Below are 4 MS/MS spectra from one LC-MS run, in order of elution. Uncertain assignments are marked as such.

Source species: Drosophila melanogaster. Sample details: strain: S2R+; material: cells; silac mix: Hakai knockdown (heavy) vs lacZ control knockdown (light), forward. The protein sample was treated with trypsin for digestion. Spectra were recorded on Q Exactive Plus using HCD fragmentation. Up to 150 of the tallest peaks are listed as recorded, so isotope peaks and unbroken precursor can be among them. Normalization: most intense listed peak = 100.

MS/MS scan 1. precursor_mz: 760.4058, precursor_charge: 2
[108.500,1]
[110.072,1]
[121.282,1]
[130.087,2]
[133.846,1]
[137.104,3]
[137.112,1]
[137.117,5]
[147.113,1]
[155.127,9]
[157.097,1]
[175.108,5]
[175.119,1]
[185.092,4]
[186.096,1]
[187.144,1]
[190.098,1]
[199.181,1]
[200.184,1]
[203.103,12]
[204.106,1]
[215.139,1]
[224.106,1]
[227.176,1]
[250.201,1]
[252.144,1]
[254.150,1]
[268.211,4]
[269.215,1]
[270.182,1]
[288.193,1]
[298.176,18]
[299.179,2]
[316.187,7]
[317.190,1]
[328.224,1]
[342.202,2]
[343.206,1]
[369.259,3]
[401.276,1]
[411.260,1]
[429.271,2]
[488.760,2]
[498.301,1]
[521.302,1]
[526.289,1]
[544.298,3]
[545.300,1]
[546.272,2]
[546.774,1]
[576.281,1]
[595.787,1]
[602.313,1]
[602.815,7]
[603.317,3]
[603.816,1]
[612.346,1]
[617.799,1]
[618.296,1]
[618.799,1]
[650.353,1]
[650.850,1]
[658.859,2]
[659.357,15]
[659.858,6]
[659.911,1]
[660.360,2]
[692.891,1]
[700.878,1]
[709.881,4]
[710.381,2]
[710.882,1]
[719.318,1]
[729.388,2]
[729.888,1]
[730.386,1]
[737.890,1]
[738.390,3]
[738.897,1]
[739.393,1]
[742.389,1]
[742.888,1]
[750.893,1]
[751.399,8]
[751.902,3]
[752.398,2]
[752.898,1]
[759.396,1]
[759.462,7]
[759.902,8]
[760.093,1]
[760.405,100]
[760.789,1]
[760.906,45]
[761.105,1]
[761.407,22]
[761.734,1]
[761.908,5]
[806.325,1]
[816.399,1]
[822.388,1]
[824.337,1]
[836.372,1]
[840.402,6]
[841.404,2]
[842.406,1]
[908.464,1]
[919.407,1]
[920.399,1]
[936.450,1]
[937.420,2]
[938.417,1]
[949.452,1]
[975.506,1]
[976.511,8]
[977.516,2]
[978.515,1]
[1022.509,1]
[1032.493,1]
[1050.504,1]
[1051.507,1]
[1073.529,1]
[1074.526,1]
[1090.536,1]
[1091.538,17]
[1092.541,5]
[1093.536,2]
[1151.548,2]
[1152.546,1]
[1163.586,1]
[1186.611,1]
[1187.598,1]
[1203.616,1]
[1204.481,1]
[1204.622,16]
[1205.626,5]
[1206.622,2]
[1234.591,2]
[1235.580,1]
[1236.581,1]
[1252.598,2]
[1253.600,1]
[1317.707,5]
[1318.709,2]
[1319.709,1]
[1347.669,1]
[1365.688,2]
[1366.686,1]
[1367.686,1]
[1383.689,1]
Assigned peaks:
ion	m/z
prec^2	760.41
prec^2 isotope	760.91
prec^2 2nd isotope	761.41
b3-H2O	298.18
y8	1091.54
y9	1204.62
y10^2	659.36
b2	203.10
y1	155.13
y7	976.51
prec-H2O^2	751.40
b3	316.19
y9^2	602.82
y10^2 isotope	659.86
y6	840.40
y1-H2O	137.12
y8 isotope	1092.54
a2	175.11
y9 isotope	1205.63
prec^2 3rd isotope	761.91
y10	1317.71
b2-H2O	185.09
y2	268.21
y11^2	709.88
prec-H2O^2 isotope	751.90
y3	369.26
b5	544.30
y9^2 isotope	603.32
y7 isotope	977.52
y10 isotope	1318.71
b4	429.27
y10^2 2nd isotope	660.36
y8^2	546.27
y8 2nd isotope	1093.54
y9 2nd isotope	1206.62
y6 isotope	841.40
b3-H2O isotope	299.18
int(ILD)	342.20
b9	1151.55
b10	1252.60
prec-H2O^2 2nd isotope	752.40
y7^2	488.76
b10-H2O	1234.59
y11^2 isotope	710.38
b11	1365.69
int(IL-CO)	199.18
y9-H2O	1186.61
b10-H2O^2	617.80
int(TI-CO)	187.14
int(IL)	227.18
b11 isotope	1366.69
int(TI)	215.14
b3 isotope	317.19
y11^2 2nd isotope	710.88
y9^2 2nd isotope	603.82
y8-H2O	1073.53
a4	401.28
b10 isotope	1253.60
b9^2	576.28
b2 isotope	204.11
y5	612.35
b10-H2O^2 isotope	618.30
b11-H2O	1347.67
y6 2nd isotope	842.41
y8^2 isotope	546.77
y4	498.30
y11-H2O^2	700.88
y7 2nd isotope	978.52
y2-H2O	250.20
y6-H2O	822.39
y10 2nd isotope	1319.71
b4-H2O	411.26
y10-H2O^2	650.35
int(DK(+8.01))	252.14
b9 isotope	1152.55
b2-H2O isotope	186.10
b8	1022.51
b5-H2O	526.29
b7	908.46
b10-H2O^2 2nd isotope	618.80
prec-H2O^2 3rd isotope	752.90
b5 isotope	545.30
a3	288.19
int(TIL)	328.22
y9-NH3	1187.60
int(ILD) isotope	343.21
y8-H2O isotope	1074.53
y10-H2O^2 isotope	650.85
b11 2nd isotope	1367.69
y2 isotope	269.22
int(IL-CO) isotope	200.18
Best match: TTILDK(+8.01)C(+125.05)NETIK(+8.01)
Match confidence: confident
Precursor mass error: +2.4 ppm; Cleavages seen: 11 of 11; Taxon: Drosophila melanogaster

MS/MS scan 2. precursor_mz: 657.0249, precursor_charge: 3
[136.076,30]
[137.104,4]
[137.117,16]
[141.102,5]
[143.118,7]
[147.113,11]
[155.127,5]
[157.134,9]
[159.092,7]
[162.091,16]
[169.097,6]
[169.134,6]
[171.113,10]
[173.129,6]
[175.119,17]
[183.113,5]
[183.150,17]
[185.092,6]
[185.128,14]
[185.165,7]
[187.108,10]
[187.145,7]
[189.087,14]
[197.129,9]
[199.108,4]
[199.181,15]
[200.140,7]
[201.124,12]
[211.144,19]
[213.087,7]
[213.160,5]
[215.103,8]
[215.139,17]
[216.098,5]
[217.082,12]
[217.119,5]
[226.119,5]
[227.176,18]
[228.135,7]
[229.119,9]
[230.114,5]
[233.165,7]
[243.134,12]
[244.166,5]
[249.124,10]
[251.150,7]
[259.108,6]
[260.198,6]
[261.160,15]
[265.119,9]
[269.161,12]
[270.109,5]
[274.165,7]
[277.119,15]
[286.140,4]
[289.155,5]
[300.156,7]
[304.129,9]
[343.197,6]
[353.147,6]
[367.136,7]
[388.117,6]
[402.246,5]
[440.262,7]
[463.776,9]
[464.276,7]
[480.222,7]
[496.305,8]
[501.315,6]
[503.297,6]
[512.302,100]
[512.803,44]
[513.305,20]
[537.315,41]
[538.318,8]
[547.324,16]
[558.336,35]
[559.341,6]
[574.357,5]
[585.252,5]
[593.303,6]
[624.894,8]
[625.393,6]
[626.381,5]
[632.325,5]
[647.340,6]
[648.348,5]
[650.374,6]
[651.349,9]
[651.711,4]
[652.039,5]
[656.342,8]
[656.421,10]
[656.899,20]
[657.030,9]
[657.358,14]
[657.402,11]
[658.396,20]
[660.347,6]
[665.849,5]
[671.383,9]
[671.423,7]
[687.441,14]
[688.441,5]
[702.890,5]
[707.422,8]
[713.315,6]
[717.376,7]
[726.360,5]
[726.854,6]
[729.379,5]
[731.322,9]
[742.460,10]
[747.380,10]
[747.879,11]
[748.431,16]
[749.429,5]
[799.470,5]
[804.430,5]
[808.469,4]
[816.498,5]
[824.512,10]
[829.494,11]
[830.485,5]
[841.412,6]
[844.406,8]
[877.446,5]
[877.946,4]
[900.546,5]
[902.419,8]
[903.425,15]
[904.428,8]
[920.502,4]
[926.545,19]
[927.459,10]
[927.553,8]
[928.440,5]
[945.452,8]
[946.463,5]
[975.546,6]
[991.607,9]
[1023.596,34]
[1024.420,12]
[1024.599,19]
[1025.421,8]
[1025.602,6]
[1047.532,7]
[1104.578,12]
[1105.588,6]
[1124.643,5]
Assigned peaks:
ion	m/z
y10^2	512.30
y10^2 isotope	512.80
y5	558.34
y10	1023.60
y10^2 2nd isotope	513.31
y10 isotope	1024.60
y9	926.55
y1	175.12
a2	189.09
b2	217.08
y8	829.49
y7	742.46
b7	731.32
y9^2	463.78
y9 isotope	927.55
b9	945.45
b8	844.41
y6	671.42
y9^2 isotope	464.28
y5 isotope	559.34
int(LTQ)	343.20
y10 2nd isotope	1025.60
y10-H2O^2	503.30
y4	501.32
b7-H2O	713.32
b6-H2O	585.25
y3	402.25
y11	1124.64
b9 isotope	946.46
int(GDL)	286.14
Best match: SEGDLTQITPPSALGVQVR via the M+1 peak
Match confidence: fairly confident
Cleavages seen: 12 of 18; Taxon: Drosophila melanogaster

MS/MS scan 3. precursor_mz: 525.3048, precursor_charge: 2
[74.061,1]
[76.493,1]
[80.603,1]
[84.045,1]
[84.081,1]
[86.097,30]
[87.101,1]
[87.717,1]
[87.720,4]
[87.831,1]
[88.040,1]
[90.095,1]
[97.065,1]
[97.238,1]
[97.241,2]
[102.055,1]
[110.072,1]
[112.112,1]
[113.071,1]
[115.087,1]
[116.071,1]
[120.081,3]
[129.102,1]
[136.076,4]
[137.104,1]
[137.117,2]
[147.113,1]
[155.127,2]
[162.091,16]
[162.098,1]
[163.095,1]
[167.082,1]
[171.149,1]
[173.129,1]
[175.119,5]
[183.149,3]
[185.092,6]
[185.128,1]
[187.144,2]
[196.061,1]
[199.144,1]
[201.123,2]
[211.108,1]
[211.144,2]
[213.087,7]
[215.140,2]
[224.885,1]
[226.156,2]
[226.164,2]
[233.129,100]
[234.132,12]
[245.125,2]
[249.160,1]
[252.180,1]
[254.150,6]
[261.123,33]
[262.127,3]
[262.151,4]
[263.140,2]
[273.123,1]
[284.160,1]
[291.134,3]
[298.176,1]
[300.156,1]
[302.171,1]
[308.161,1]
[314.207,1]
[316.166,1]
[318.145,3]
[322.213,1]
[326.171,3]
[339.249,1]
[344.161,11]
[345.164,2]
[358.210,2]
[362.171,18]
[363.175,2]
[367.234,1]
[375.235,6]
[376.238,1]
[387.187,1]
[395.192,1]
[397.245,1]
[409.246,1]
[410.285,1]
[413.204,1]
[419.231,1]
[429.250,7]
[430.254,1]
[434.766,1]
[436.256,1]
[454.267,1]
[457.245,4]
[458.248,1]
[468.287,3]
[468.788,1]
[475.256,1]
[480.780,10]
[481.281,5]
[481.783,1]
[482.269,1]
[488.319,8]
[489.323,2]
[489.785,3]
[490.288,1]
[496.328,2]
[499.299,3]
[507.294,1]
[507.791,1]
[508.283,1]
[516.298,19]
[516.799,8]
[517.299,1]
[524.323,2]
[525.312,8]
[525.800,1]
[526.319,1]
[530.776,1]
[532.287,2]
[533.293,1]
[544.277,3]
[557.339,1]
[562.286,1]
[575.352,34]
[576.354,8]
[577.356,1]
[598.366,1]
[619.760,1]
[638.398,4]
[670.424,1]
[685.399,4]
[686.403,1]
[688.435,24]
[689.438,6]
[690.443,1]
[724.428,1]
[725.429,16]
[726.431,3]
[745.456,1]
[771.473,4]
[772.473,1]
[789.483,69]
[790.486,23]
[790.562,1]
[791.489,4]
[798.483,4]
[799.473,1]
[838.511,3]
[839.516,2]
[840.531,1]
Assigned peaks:
ion	m/z
a2	233.13
y7	789.48
y5	575.35
b2	261.12
imm L/I	86.10
y6	688.44
y7 isotope	790.49
prec-H2O^2	516.30
b3	362.17
a2 isotope	234.13
b3-H2O	344.16
y5 isotope	576.35
prec-H2O^2 isotope	516.80
y4	488.32
y3	375.24
y6 isotope	689.44
y1	175.12
y2	262.15
b4-H2O	457.25
y7 2nd isotope	791.49
imm Y	136.08
y7-H2O	771.47
b2 isotope	262.13
b5-H2O	544.28
int(TL-CO)	187.14
int(LS)	201.12
b3 isotope	363.18
y4 isotope	489.32
y2-NH3	245.13
b3-H2O isotope	345.16
int(TL)	215.14
y3-NH3	358.21
imm L/I isotope	87.10
y6 2nd isotope	690.44
y7-H2O isotope	772.47
y5-H2O	557.34
prec-H2O^2 2nd isotope	517.30
b4	475.26
y3 isotope	376.24
b4-H2O isotope	458.25
int(LS-CO)	173.13
int(TLS)	302.17
imm T	74.06
int(TLS-H2O)	284.16
y5 2nd isotope	577.36
y6-H2O	670.42
b5	562.29
int(LSI)	314.21
Best match: (+26.02)-AYTLSILSR
Match confidence: leaning

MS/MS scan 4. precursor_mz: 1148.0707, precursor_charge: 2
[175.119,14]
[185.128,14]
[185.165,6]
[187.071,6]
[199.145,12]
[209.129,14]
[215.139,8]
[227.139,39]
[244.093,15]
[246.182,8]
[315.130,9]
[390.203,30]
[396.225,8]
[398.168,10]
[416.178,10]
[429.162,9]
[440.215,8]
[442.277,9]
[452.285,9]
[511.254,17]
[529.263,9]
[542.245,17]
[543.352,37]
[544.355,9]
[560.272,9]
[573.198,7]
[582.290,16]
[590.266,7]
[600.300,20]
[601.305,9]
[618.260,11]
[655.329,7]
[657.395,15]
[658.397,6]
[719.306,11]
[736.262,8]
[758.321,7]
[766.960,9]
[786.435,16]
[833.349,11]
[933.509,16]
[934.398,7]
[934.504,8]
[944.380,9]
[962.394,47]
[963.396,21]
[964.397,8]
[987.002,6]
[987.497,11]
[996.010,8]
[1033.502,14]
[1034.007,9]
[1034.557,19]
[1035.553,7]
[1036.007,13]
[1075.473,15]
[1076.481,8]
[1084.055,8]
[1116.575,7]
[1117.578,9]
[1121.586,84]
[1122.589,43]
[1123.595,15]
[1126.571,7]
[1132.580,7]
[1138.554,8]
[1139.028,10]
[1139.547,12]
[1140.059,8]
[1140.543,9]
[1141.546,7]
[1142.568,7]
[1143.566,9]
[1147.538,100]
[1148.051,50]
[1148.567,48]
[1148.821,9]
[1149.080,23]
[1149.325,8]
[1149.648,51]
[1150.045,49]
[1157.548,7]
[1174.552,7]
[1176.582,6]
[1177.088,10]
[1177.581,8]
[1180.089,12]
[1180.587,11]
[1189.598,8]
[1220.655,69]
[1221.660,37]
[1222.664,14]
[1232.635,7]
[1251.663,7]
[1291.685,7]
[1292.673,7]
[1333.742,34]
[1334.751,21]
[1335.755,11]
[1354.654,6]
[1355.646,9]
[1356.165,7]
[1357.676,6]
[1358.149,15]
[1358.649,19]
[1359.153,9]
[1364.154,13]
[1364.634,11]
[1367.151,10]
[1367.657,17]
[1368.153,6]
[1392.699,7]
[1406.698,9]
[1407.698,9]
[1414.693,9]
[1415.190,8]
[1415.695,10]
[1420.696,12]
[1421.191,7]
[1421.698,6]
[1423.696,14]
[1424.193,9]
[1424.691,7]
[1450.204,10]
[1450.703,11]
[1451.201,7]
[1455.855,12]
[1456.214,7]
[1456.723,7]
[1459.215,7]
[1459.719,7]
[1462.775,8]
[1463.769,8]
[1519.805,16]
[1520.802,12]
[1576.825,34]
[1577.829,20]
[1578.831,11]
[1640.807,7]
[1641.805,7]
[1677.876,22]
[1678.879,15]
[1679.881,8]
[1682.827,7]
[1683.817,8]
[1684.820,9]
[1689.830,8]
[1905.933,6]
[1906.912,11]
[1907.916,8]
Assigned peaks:
ion	m/z
y10	1121.59
y11	1220.66
b8	962.39
y10 isotope	1122.59
b2	227.14
y5	543.35
y11 isotope	1221.66
y15	1576.83
y12	1333.74
b3	390.20
y16	1677.88
y12 isotope	1334.75
b8 isotope	963.40
y15 isotope	1577.83
y9	1034.56
y8	933.51
y7	786.44
y14	1519.81
y16 isotope	1678.88
int(EN)	244.09
y6	657.40
b9	1075.47
y10 2nd isotope	1123.60
b2-H2O	209.13
y11 2nd isotope	1222.66
prec-NH3^2	1139.55
a2	199.15
y14 isotope	1520.80
y15 2nd isotope	1578.83
b4	618.26
b7	833.35
y12 2nd isotope	1335.76
b5	719.31
b8-H2O	944.38
y5 isotope	544.36
y2	246.18
y13 isotope	1463.77
y16 2nd isotope	1679.88
b9 isotope	1076.48
y13	1462.78
b8 2nd isotope	964.40
a8	934.40
a4	590.27
b10	1174.55
b6-H2O	758.32
y9 isotope	1035.55
y6 isotope	658.40
y17	1905.93
int(GE)	187.07
Best match: (+42.01)-LAYC(+125.05)TGGEIVSTFENPSLVK
Match confidence: fairly confident
Precursor mass error: +5.6 ppm; Cleavages seen: 15 of 19; Taxon: Drosophila melanogaster